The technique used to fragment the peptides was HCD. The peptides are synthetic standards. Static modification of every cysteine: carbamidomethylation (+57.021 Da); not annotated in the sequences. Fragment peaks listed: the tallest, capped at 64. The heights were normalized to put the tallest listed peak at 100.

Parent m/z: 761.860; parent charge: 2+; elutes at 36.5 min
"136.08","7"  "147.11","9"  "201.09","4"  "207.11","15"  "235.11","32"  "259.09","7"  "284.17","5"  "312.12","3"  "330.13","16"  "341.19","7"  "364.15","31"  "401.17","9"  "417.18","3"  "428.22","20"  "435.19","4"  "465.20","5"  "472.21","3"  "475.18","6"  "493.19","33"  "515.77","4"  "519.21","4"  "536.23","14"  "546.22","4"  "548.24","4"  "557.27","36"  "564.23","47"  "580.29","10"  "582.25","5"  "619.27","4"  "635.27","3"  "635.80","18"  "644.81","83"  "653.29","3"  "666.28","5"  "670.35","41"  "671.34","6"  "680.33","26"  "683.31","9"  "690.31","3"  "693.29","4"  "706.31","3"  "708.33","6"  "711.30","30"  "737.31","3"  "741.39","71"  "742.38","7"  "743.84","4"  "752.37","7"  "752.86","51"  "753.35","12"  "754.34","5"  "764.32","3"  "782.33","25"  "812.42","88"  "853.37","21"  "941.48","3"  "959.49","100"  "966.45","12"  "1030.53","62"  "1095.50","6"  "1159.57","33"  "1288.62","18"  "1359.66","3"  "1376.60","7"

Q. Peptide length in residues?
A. Its length is 14 residues.

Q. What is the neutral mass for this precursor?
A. 1521.705 Da, from (m/z − 1.00728) × 2.

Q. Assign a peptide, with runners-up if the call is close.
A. YAEEAFAAIESGHK 0.99

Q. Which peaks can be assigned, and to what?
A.
y(1): 147.11
y(2): 284.17
y(3): 341.19
y(4): 428.22
y(5): 557.27
y(6): 670.35
y(7): 741.39
y(8): 812.42
y(9): 959.49
y(10): 1030.53
y(10)²⁺: 515.77
y(11): 1159.57
y(11)²⁺: 580.29
y(12): 1288.62
y(12)²⁺: 644.81
y(13): 1359.66
y(13)²⁺: 680.33
b(2): 235.11
b(3): 364.15
b(4): 493.19
b(5): 564.23
b(6): 711.30
b(7): 782.33
b(8): 853.37
b(9): 966.45
b(10): 1095.50
b(13): 1376.60
y(9)-H2O: 941.48
y(12)-H2O²⁺: 635.80
b(4)-H2O: 475.18
b(5)-H2O: 546.22
b(6)-H2O: 693.29
b(7)-H2O: 764.32
a(2): 207.11
a(4): 465.20
a(5): 536.23
a(6): 683.31
a(7): 754.34
parent-H2O²⁺: 752.86
parent-NH3²⁺: 753.35
AE internal: 201.09
EE internal: 259.09
AEE-H2O internal: 312.12
AEE internal: 330.13
AEEA internal: 401.17
imm Y: 136.08

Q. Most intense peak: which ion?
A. The annotation at m/z 959.49 is y(9), which stands for the last 9 residues (FAAIESGHK), charge 1+.

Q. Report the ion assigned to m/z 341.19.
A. Assignment for m/z 341.19: y(3), i.e. the last 3 residues (GHK), charge 1+.